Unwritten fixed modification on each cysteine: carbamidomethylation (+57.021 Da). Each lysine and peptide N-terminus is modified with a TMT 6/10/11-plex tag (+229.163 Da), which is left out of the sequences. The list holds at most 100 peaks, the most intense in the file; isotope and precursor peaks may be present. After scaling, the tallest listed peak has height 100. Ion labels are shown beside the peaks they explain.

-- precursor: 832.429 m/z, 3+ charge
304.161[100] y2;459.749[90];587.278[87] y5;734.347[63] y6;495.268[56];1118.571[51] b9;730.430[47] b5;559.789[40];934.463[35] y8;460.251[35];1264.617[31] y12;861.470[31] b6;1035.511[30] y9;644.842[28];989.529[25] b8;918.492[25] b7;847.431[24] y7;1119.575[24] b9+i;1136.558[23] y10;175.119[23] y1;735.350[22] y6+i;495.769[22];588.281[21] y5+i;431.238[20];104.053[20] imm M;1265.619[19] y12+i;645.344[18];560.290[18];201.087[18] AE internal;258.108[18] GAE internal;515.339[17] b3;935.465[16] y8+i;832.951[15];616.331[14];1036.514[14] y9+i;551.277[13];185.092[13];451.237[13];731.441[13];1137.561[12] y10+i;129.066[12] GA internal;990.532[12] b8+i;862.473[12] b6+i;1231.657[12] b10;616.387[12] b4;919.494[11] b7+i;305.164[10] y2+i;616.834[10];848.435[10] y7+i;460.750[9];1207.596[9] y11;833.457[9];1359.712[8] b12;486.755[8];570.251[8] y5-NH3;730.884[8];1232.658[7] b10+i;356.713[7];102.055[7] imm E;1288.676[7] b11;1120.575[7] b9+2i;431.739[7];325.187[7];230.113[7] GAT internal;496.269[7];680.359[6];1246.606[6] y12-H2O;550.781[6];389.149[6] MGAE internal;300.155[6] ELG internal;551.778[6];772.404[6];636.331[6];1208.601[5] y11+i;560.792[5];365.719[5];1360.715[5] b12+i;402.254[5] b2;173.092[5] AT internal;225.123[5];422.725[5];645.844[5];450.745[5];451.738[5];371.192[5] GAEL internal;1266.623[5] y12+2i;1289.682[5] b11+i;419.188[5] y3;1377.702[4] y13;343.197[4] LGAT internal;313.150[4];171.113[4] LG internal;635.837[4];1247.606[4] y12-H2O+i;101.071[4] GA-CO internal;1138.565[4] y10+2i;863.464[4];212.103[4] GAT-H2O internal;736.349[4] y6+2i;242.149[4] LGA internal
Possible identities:
#1 ATITNMGAELGATTSLFPADER: 99%
Explained intensity: 65%
Residues whose order the peaks leave open: A1-T2, P18-A19

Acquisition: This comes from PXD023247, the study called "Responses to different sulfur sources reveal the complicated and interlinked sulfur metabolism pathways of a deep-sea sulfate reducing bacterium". The sample material stems from Oceanidesulfovibrio marinus. Proteins were subjected to digestion with trypsin. MS/MS on Q Exactive Plus, fragmentation by HCD.